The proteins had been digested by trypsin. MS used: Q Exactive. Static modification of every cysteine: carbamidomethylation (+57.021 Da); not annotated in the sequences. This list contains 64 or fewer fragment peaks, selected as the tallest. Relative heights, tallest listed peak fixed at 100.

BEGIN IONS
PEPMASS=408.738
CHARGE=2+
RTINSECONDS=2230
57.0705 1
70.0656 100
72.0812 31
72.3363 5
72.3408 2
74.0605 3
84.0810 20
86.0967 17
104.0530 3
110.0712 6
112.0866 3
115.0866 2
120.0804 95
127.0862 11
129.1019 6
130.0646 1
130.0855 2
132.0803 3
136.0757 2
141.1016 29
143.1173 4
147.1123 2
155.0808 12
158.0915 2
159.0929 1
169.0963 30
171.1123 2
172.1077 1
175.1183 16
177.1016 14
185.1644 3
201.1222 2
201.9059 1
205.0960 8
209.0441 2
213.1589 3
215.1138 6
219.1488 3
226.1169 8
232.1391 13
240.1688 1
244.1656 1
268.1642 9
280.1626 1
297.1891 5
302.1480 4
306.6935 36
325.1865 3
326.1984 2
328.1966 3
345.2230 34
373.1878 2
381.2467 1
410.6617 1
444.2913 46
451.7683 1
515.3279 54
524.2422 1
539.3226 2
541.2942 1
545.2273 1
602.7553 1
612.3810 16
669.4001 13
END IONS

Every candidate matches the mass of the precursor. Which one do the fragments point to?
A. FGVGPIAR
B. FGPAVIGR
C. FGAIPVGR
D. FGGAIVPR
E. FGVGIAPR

Answer: B

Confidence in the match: 0.99
Peak labels:
| m/z | ion |
|---|---|
| 70.0656 | imm P |
| 120.0804 | imm F |
| 515.3279 | y5 |
| 444.2913 | y4 |
| 306.6935 | y6^2 |
| 345.2230 | y3 |
| 72.0812 | imm V |
| 169.0963 | int(PA) |
| 141.1016 | int(PA-CO) |
| 86.0967 | imm L/I |
| 612.3810 | y6 |
| 175.1183 | y1 |
| 177.1016 | a2 |
| 669.4001 | y7 |
| 232.1391 | y2 |
| 155.0808 | int(GP) |
| 127.0862 | int(GP-CO) |
| 268.1642 | int(PAV) |
| 205.0960 | b2 |
| 226.1169 | int(GPA) |
| 215.1138 | y2-NH3 |
| 143.1173 | int(AV-CO) |
| 302.1480 | b3 |
| 325.1865 | int(GPAV) |
| 185.1644 | int(VI-CO) |
| 328.1966 | y3-NH3 |
| 112.0866 | imm R-NH3 |
| 213.1589 | int(VI) |
| 171.1123 | int(AV) |
| 158.0915 | y1-NH3 |
| 373.1878 | b4 |
| 381.2467 | int(PAVI) |